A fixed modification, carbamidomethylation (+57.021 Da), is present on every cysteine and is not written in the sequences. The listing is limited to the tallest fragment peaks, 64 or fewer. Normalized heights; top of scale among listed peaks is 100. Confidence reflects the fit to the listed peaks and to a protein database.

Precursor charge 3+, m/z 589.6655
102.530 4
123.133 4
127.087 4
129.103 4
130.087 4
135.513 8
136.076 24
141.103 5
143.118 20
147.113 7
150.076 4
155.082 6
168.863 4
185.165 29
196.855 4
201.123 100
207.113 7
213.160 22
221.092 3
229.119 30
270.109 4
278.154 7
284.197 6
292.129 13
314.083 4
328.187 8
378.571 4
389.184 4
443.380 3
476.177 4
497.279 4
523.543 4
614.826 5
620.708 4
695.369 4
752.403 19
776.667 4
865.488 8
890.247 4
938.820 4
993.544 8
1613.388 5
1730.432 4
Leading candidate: DIVLVAYGALGTQRYK (prob. 90%)
Formula: C81H131N21O23 | Monoisotopic mass: 1765.9727 Da | Explained intensity: 68% | Residues the ladder does not order: D1-I2, L4-Y7, G8-A9, G11-Y15
Assigned peaks: y1 +K at 147.113; y6 at 752.403; y7 +L at 865.488; y9 +GA at 993.544; y9++ at 497.279; b2 +DI at 229.119; b3 +V at 328.187; y1-H2O at 129.103; y1-NH3 at 130.087; a2 at 201.123; internal IV-CO at 185.165; internal IV at 213.160; internal YG at 221.092; internal LVA at 284.197; internal AYG at 292.129; Imm-Y at 136.076

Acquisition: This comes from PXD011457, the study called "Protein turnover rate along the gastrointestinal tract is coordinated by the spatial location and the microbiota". Sample source (organism): Mus musculus. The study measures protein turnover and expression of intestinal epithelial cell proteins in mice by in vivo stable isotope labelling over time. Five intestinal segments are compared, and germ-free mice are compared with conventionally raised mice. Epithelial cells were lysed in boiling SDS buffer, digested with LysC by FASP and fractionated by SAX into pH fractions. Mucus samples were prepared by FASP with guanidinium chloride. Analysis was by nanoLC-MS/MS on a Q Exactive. Dissociation method: HCD.